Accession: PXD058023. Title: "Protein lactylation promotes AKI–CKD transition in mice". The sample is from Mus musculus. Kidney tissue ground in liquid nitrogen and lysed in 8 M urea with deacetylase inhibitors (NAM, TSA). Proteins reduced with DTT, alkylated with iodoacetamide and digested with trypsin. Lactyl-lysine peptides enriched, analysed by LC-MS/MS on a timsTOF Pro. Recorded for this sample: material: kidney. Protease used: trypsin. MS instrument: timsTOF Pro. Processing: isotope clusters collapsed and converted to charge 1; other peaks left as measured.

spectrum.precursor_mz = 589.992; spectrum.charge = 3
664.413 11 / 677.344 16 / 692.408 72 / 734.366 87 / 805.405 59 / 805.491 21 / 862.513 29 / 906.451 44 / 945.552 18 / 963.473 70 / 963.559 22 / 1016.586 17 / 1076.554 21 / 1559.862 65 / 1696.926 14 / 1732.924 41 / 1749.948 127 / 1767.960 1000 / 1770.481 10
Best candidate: AHGLK[hydroxyisobutyryl]VLGTAGSEEGKK
Estimated confidence: 85%
Could also be: none of these (confidence 15%)
Modifications: hydroxyisobutyrylation on K5 | Monoisotopic mass: 1766.9527 Da | Order not shown by the fragments: G3-V6, S12-K17
Interpreted peaks:
  677.344 y6
  734.366 y7 +G
  805.405 y8 +A
  906.451 y9 +T
  963.473 y10 +G
  1076.554 y11 +L
  1559.862 y15
  1696.926 y16 +H
  692.408 b6
  805.491 b7 +L
  862.513 b8 +G
  963.559 b9 +T
  945.552 b9-H2O
  1016.586 b10-H2O
  664.413 a6
  1767.960 parent